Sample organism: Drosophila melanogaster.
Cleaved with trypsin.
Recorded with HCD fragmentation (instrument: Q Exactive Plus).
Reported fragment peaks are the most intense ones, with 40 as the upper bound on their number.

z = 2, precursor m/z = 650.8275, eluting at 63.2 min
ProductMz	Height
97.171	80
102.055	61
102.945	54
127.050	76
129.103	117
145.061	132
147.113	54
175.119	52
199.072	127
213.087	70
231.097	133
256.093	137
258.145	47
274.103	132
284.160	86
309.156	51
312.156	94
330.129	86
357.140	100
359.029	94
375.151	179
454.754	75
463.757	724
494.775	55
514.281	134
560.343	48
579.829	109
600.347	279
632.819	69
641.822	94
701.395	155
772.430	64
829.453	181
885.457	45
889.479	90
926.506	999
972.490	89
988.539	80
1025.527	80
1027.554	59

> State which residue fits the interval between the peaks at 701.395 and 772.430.
The observed gap, 71.035, agrees with the residue mass of alanine (A), 71.037.

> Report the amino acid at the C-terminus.
Arginine, R.

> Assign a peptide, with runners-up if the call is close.
GSETPGATPGLGTR - 0.99

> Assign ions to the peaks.
102.055 is imm. E | 127.050 is b2-H2O+ | 145.061 is b2+ | 175.119 is y1+ | 213.087 is int ET-H2O | 231.097 is int ET | 256.093 is b3-H2O+ | 274.103 is b3+ | 357.140 is b4-H2O+ | 375.151 is b4+ | 454.754 is y10-H2O++ | 463.757 is y10++ | 514.281 is y11++ | 600.347 is y6+ | 641.822 is parent-H2O++ | 701.395 is y7+ | 772.430 is y8+ | 829.453 is y9+ | 926.506 is y10+ | 1027.554 is y11+